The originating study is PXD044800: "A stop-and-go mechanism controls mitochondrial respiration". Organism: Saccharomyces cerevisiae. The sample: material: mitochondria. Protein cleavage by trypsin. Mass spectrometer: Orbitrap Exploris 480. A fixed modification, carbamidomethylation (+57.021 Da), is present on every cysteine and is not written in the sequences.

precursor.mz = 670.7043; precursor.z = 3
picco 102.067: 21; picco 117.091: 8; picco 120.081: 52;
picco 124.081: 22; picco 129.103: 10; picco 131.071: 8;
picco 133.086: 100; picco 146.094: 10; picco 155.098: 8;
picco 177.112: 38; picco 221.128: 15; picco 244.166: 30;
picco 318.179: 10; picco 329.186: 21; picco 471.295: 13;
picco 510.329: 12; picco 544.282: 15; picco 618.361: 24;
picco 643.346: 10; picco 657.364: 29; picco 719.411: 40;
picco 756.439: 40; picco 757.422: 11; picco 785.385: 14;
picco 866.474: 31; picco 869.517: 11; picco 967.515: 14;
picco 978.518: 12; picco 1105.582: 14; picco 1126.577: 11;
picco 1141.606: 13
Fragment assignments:
y2 244.17
y5 471.30
y6 618.36
y7 719.41
y8 866.47
y9 967.52
y11 1141.61
b5 510.33
b6 657.36
b7 756.44
b8 869.52
y1-H2O 129.10
int(PSVLM[Oxidation]) 544.28
int(PSVLM[Oxidation]V) 643.35
F immonium 120.08
Proposed peptides:
* IPSVLM[Oxidation]VLSSTFTFGGLPK [99%]
Mods: oxidation on M6
Elemental formula: C94H152N20O26S
Precursor mass error: +0.2 ppm
Explained intensity: 52%
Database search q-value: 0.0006
Protein's organism: Saccharomyces cerevisiae
Observed mass: 2009.091 Da
Residues whose order the peaks leave open: I1-L5, G15-L17, P18-K19